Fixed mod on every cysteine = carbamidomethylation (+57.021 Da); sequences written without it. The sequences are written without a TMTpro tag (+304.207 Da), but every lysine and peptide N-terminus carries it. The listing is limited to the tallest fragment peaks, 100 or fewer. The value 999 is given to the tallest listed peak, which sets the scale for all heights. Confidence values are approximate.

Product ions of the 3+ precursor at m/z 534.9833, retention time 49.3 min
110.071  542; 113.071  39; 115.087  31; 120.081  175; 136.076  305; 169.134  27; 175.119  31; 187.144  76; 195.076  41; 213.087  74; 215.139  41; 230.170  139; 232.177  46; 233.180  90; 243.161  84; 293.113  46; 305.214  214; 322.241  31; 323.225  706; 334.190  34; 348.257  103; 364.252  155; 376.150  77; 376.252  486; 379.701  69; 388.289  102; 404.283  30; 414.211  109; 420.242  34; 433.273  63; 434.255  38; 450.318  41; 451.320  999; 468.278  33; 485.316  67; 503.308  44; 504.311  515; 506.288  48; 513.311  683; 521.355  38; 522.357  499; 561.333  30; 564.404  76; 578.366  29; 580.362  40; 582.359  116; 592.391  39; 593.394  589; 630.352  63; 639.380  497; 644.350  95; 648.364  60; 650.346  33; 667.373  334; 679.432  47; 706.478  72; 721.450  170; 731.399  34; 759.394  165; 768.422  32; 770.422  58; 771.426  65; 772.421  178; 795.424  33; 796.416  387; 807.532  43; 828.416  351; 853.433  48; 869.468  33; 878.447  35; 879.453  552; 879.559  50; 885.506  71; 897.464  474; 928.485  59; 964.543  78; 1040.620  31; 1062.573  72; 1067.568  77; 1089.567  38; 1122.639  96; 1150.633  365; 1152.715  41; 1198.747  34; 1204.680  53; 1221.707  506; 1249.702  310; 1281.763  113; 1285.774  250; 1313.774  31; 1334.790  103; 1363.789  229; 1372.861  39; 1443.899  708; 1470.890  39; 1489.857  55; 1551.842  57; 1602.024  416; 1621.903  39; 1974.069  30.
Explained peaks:
451.320	y1 +K
522.357	y2 +A
593.394	y3 +A
706.478	y4 +I
807.532	y5 +T
376.252	b1 +A
504.311	b2 +Q
667.373	b3 +Y
796.416	b4 +E
897.464	b5 +T
650.346	b3-NH3
879.453	b5-H2O
348.257	a1
639.380	a3
768.422	a4
869.468	a5
136.076	Imm-Y
305.214	intact tag
Ranking:
  AQYETIAAK	secure, 99%
Monoisotopic mass: 1601.9274 Da
Precursor error: +0.4 ppm
Cleavages seen: 8 of 8
Measured neutral mass: 1601.928 Da

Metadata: organism=Rattus norvegicus. Conditions of this sample: material: hippocampus; time: aged (70 weeks old at start); tmt mix: ethanol gavage and water gavage rats; fraction: 3. Proteins were proteolysed with trypsin. Which instrument? Q Exactive HF.